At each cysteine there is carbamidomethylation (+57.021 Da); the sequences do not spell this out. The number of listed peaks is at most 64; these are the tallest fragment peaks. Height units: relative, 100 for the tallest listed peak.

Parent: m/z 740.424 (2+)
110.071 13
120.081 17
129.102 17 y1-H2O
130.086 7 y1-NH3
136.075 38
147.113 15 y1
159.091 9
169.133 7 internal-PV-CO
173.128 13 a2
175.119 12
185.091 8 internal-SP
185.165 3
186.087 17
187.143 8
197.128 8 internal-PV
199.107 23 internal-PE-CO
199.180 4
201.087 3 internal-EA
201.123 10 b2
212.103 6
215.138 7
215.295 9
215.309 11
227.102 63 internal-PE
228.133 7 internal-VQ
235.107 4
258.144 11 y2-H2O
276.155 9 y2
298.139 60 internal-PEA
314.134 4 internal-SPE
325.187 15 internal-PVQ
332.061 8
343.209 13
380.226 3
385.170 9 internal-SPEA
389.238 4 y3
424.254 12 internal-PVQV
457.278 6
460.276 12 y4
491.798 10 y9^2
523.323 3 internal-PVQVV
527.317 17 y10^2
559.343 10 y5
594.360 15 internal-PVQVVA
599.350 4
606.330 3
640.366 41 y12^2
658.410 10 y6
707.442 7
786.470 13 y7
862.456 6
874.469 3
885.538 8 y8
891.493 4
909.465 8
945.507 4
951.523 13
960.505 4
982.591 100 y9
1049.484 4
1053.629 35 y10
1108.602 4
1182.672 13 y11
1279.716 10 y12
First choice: ISPEAPVQVVAIEK
Chance of being right: 0.99
Chemical formula: C67H114N16O21
Calculated monoisotopic mass: 1478.8344 Da
Share of listed intensity explained: 70%
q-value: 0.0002
Measured neutral mass: 1478.833 Da
Residues whose order the peaks leave open: I1-S2

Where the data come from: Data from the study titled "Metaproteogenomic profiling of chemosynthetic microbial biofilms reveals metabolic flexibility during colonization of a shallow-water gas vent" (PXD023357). Conditions of this sample: organism: microbial mat metagenome (Epsilon- and Gammaproteobacteria); material: filamentous microbial biofilm; setting: shallow-water marine gas vent, about 3 m depth; extract: total protein, Laemmli buffer and urea, in-gel trypsin digest; method: label-free nanoLC-MS/MS, C18, Q Exactive HF, data-dependent acquisition. The digesting enzyme was trypsin.